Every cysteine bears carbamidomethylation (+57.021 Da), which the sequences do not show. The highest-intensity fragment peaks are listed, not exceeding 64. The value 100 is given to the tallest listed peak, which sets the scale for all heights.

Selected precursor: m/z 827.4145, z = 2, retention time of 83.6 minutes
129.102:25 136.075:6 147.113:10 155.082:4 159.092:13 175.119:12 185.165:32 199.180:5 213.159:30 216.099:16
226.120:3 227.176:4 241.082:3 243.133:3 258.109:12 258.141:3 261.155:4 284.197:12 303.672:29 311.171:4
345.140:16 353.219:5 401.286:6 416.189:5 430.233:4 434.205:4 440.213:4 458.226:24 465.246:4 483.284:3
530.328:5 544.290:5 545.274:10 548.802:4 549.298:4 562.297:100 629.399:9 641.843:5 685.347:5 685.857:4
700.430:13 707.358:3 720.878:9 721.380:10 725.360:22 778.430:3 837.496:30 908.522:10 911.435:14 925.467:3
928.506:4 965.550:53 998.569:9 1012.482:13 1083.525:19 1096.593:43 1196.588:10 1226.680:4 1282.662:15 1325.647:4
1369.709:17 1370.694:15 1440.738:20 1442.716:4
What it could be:
1. LSQEIATWYPGFNK - firm
Molecular formula: C78H112N18O22 | Monoisotopic mass: 1652.8199 Da | Precursor mass error: -3.3 ppm | Bond coverage: 10 of 13 | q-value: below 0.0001 | Stretches of unproven order: L1-Q3, G11-F12
Fragment ions: 129.102 [y1-H2O] | 136.075 [imm Y] | 147.113 [y1] | 159.092 [imm W] | 261.155 [y2] | 311.171 [b3-H2O] | 345.140 [internal SQE] | 416.189 [internal PGFN] | 440.213 [b4-H2O] | 458.226 [b4] | 465.246 [y4] | 545.274 [y5-NH3] | 562.297 [y5] | 725.360 [y6] | 911.435 [y7] | 1012.482 [y8] | 1083.525 [y9] | 1196.588 [y10] | 1325.647 [y11]
Likely also present: VIASWMGAHAVELLR (2+), giving 175.119 [y1] | 213.159 [b2] | 284.197 [b3] | 401.286 [y3] | 530.328 [y4] | 629.399 [y5] | 700.430 [y6] | 837.496 [y7] | 965.550 [y9] | 1096.593 [y10] | 1282.662 [y11] | 1369.709 [y12] | 1440.738 [y13]

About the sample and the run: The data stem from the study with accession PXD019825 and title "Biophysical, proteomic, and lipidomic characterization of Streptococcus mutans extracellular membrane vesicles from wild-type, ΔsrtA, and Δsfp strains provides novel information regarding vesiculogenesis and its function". Sample species: Streptococcus mutans serotype C. Experimental condition: material: cytoplasmic membrane; medium: Terleckyj defined medium; genotype: wild type. The proteins had been digested by trypsin. The spectra were recorded on Q Exactive HF.